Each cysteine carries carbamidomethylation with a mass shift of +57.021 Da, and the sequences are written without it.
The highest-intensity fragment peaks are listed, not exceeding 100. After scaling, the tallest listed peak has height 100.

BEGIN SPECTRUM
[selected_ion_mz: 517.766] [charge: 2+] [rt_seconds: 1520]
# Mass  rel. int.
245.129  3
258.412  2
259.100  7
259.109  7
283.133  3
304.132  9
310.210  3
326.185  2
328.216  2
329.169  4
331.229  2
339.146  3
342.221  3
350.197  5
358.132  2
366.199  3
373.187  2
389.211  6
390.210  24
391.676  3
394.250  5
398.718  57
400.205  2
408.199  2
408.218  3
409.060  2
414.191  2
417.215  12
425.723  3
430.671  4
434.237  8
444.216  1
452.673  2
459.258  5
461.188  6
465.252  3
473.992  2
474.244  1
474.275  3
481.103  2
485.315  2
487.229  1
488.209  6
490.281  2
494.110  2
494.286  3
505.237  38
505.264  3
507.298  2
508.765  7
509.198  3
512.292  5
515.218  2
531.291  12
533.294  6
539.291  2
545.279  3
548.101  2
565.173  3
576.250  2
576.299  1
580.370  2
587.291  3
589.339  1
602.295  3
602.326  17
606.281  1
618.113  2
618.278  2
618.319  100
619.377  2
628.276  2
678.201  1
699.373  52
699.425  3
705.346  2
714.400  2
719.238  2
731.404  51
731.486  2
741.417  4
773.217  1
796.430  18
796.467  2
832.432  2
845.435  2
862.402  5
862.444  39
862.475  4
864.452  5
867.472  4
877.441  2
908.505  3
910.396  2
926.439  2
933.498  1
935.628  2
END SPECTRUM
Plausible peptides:
* TAMLIDGSAR (prob. 99%)
Modified residues: none | Intensity explained: 44% | Protein: 1-deoxy-D-xylulose 5-phosphate reductoisomerase (dxr, B8GWR7) | Neutral mass: 1033.517 Da | Peptide ends: one end was not made by the enzyme | Residues the ladder does not order: T1-A2, G7-R10
Assigned peaks: 304.13 = b3, 373.19 = y4-NH3, 390.21 = y4, 417.22 = b4, 487.23 = y5-H2O, 488.21 = y5-NH3, 505.24 = y5, 508.77 = prec-H2O^2, 512.29 = b5-H2O, 618.32 = y6, 731.40 = y7, 862.44 = y8

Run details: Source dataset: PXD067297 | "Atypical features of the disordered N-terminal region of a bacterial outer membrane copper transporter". Source species: Caulobacter vibrioides NA1000. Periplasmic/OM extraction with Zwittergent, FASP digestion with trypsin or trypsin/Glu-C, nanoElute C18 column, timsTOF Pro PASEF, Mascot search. Digested with trypsin. Source instrument: timsTOF Pro.